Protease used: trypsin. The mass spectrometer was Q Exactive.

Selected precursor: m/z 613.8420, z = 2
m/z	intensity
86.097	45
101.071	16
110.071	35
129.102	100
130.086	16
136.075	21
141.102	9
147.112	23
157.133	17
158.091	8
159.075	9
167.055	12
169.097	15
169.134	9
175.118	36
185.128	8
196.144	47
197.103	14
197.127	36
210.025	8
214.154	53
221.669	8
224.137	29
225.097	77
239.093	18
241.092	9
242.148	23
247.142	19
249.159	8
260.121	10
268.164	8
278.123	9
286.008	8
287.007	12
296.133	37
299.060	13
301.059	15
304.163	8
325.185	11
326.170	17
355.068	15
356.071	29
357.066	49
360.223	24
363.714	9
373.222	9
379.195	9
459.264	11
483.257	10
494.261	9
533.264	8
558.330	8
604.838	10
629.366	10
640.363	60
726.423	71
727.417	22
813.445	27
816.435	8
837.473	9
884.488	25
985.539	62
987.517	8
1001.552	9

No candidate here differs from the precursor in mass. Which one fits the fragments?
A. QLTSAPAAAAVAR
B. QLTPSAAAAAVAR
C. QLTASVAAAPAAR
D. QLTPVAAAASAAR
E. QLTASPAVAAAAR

Final answer: E, QLTASPAVAAAAR.

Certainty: 99%
Fragment ions: 175.118 = y1 +R; 459.264 = y5; 558.330 = y6 +V; 629.366 = y7 +A; 726.423 = y8 +P; 363.714 = y8++; 813.445 = y9 +S; 884.488 = y10 +A; 985.539 = y11 +T; 242.148 = b2 +QL; 158.091 = y1-NH3; 224.137 = b2-H2O; 325.185 = b3-H2O; 326.170 = b3-NH3; 483.257 = b5-H2O; 101.071 = a1; 214.154 = a2; 604.838 = precursor-H2O++; 260.121 = internal TAS; 268.164 = internal PAV; 86.097 = imm. L/I